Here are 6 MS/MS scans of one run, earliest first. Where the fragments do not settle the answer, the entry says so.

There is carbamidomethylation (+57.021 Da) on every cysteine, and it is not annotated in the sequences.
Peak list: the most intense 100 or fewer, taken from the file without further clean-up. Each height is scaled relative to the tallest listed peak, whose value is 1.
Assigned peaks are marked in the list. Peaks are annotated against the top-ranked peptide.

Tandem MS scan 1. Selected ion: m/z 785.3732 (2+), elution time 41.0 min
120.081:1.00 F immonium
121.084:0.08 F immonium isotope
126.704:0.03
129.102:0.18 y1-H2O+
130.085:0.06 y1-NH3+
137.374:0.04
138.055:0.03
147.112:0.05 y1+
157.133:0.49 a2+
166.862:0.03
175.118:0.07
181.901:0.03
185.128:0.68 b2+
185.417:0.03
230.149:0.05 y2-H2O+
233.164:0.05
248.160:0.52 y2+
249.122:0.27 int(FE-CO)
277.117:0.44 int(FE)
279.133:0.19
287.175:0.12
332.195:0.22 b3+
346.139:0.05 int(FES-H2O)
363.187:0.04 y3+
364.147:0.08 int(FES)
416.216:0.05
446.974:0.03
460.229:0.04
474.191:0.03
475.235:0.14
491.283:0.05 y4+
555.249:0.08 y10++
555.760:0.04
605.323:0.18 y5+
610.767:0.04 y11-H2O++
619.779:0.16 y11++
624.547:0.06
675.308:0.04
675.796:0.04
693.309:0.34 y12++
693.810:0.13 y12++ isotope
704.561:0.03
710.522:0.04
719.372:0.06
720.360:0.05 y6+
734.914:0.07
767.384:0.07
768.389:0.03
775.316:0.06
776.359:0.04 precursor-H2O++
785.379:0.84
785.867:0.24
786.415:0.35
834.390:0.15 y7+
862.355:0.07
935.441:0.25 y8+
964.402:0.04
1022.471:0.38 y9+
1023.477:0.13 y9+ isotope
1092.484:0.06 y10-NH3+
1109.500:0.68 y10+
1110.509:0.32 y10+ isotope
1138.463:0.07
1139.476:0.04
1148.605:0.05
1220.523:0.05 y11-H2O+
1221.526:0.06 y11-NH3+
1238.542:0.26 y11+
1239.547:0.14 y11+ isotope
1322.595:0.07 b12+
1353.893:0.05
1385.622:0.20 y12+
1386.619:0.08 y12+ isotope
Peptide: ALFESSTNN[Deamidated]NKDTK
How sure: moderate
Also possible: ALFESSTN[Deamidated]NNKDTK - very weak
Same sequence; the site is what is uncertain.
Measured neutral mass: 1568.732 Da

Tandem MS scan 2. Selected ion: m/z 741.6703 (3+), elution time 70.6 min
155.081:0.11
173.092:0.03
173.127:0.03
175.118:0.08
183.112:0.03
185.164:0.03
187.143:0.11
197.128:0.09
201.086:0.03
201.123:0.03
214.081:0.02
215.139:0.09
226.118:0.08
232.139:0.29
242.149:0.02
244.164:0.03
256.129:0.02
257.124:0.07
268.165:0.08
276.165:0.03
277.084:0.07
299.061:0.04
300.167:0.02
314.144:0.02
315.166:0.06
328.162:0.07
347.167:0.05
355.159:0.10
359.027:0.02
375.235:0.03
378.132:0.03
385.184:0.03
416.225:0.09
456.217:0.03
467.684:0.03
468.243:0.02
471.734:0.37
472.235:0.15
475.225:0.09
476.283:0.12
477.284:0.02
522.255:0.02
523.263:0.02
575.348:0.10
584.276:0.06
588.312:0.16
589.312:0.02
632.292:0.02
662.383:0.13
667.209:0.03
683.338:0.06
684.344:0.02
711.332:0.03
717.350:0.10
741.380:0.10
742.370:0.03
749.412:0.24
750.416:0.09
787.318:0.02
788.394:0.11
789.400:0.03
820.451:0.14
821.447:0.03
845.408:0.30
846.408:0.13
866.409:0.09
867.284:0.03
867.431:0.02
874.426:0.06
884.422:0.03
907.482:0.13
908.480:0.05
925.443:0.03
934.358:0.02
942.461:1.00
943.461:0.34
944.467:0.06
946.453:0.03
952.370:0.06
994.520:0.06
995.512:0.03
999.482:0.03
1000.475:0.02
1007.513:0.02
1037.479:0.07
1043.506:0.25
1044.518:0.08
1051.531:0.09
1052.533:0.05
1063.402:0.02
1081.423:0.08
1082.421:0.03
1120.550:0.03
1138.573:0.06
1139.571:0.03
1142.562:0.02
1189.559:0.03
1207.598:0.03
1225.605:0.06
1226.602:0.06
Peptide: no reliable match
Measured neutral mass: 2221.989 Da

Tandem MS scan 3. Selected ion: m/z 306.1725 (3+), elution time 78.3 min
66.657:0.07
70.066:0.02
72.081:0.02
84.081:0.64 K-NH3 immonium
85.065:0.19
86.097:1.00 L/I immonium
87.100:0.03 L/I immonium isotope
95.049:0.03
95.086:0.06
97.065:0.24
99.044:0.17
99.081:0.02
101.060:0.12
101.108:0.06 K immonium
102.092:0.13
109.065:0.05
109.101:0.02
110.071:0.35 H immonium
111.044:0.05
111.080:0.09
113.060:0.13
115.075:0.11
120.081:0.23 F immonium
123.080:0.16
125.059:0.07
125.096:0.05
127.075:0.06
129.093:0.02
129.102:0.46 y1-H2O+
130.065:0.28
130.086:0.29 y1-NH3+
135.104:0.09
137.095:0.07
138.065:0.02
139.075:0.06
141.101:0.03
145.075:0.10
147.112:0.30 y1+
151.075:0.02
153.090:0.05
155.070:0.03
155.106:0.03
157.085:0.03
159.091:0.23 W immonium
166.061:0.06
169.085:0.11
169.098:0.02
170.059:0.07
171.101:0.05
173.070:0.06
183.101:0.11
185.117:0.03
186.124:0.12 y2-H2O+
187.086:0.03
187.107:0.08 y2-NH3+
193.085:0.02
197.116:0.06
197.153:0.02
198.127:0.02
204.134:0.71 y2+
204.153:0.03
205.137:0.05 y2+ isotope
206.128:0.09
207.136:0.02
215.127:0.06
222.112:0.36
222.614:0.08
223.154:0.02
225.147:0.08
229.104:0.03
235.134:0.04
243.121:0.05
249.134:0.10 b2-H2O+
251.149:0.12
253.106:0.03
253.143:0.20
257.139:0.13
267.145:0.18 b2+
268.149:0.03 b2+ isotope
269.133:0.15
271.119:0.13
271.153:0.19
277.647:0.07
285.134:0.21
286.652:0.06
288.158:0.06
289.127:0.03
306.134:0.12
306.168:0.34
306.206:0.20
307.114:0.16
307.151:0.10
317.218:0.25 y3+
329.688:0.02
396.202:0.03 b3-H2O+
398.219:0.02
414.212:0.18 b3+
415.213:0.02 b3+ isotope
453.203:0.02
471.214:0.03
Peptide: LH[Oxidation]FWLGK
How sure: weak
Also possible: LHFW[Oxidation]LGK - very weak
Same sequence; the site is what is uncertain.
Measured neutral mass: 915.496 Da

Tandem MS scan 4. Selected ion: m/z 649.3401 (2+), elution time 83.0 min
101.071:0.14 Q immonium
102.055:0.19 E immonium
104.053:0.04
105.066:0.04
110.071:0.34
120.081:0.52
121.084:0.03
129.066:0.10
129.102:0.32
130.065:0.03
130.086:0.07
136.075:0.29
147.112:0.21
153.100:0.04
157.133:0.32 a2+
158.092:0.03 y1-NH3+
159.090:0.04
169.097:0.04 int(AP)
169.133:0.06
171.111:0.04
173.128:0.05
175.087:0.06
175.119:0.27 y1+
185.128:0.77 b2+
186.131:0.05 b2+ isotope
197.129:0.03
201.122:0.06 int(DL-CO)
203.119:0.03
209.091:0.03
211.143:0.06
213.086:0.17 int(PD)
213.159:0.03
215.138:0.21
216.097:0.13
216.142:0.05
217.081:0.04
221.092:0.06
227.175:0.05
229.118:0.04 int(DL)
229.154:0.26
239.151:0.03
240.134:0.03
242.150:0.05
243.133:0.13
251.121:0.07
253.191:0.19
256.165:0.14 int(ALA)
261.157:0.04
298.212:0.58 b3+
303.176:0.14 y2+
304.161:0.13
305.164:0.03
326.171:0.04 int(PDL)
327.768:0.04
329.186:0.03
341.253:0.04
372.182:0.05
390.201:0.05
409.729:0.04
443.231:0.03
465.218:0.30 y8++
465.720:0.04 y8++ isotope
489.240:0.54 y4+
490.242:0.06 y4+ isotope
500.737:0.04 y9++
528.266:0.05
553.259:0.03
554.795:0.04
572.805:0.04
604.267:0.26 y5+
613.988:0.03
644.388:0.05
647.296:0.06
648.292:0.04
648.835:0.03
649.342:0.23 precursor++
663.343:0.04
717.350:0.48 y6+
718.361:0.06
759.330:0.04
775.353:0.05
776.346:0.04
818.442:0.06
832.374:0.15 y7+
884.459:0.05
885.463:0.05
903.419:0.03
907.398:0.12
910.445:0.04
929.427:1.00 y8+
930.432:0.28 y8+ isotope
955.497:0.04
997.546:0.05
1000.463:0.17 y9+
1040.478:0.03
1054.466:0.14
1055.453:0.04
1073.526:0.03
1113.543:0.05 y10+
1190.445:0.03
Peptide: LALAPDLN[Deamidated]GEQR
How sure: very strong
Also possible: none in contention
Matched intensity: 54%
Measured neutral mass: 1296.666 Da
Order taken from the database: L1-A2, G9-E10

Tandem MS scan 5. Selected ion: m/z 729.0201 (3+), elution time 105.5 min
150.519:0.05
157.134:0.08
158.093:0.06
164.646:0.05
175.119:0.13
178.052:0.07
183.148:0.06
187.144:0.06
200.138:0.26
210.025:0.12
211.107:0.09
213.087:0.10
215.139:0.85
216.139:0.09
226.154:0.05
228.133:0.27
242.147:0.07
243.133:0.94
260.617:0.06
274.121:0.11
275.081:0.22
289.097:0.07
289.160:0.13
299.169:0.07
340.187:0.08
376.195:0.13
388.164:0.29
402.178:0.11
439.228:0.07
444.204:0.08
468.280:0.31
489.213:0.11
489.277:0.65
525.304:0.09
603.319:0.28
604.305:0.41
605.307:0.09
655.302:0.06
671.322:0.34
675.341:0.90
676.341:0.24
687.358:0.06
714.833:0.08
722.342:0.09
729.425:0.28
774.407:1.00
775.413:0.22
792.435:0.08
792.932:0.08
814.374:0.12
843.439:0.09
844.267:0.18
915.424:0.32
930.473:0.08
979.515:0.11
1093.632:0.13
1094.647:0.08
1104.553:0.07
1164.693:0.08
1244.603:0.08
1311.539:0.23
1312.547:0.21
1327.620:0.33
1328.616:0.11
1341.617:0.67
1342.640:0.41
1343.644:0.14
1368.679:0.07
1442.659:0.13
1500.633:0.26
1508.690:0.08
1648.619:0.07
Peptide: no confident match
Measured neutral mass: 2184.038 Da

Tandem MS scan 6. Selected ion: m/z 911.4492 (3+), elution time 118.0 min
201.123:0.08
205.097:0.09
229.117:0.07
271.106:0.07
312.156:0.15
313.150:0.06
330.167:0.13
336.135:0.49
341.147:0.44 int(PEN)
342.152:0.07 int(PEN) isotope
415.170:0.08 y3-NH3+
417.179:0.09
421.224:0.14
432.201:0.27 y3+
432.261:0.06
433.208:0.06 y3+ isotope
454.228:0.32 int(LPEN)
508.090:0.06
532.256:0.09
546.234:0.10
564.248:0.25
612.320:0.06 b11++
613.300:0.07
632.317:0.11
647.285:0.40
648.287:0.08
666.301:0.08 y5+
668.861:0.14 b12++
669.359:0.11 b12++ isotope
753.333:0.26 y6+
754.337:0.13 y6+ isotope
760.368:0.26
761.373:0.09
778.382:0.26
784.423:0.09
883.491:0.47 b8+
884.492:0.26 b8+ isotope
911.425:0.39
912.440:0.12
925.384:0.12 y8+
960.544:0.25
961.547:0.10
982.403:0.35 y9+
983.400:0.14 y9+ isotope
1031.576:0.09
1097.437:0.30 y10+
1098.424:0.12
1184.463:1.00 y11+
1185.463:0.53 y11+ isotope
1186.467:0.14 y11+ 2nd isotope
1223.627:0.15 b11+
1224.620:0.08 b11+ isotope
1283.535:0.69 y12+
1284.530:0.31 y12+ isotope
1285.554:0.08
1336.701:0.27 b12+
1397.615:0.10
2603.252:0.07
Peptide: VKLEDQGLPENLIVSN[Deamidated]GGDSSFPCR
How sure: strong
Also possible: none in contention
Matched intensity: 60%
Measured neutral mass: 2731.326 Da
Order taken from the database: V1-L8, P9-N11, G18-D19, S21-F22, P23-R25

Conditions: Biological source: Mus musculus. Experimental condition: strain: Pkd1 flox/flox; Pax8rtTA; TetOCre; material: primary kidney cell culture; extract: anti-Anks3 immunoprecipitate, 75 kDa gel band. The protein sample was treated with trypsin for digestion. The instrument was Q Exactive Plus.